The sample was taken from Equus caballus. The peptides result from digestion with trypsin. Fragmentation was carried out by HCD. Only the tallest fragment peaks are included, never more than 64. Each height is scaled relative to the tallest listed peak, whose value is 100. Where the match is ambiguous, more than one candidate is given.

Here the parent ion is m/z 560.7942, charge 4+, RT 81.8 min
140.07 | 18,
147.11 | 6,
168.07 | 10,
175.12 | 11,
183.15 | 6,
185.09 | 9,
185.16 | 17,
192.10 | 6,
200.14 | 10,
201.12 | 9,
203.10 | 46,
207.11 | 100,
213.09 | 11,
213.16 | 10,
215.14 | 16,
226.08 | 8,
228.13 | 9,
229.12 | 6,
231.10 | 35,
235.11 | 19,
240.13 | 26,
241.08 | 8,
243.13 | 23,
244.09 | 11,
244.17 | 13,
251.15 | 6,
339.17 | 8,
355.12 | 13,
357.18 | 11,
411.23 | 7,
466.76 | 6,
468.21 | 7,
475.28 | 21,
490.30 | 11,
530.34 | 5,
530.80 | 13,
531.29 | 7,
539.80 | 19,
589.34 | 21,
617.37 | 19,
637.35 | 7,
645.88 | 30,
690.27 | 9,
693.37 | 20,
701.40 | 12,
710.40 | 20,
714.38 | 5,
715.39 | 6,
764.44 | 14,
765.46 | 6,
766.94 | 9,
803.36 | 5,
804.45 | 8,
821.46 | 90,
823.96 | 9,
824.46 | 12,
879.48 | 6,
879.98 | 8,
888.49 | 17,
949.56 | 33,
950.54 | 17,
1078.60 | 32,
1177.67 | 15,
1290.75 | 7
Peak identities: 147.11 y1, 185.16 internal LV-CO, 200.14 y3-NH3++, 201.12 internal VE-CO, 203.10 internal TE-CO, 207.11 a2, 213.09 internal TE-H2O, 213.16 internal LV, 215.14 internal LE-CO, 226.08 internal EN-H2O, 228.13 internal NL, 229.12 internal VE, 231.10 internal TE, 235.11 b2, 243.13 internal LE, 244.09 internal EN, 339.17 internal ENL-H2O, 357.18 internal ENL, 411.23 y7++, 466.76 y8-NH3++, 475.28 y8++, 530.34 y4, 530.80 y9-H2O++, 531.29 y9-NH3++, 539.80 y9++, 589.34 y10++, 617.37 y5, 645.88 y11++, 690.27 b6-H2O, 701.40 y12-H2O++, 710.40 y12++, 764.44 y6, 766.94 y13++, 803.36 b7-H2O, 821.46 y7, 823.96 y14++, 824.46 y14++ 13C, 879.48 y15-H2O++, 879.98 y15-NH3++, 888.49 y15++, 949.56 y8, 1078.60 y9, 1177.67 y10, 1290.75 y11
Proposed sequence: AYTEENLELVEKGFSNLRK - 0.99
Molecular formula: C99H158N26O33
Monoisotopic mass: 2239.1485 Da
Error: -0.3 ppm
Bonds covered: 14 of 18
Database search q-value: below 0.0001
Species: Equus caballus
Neutral mass: 2239.148 Da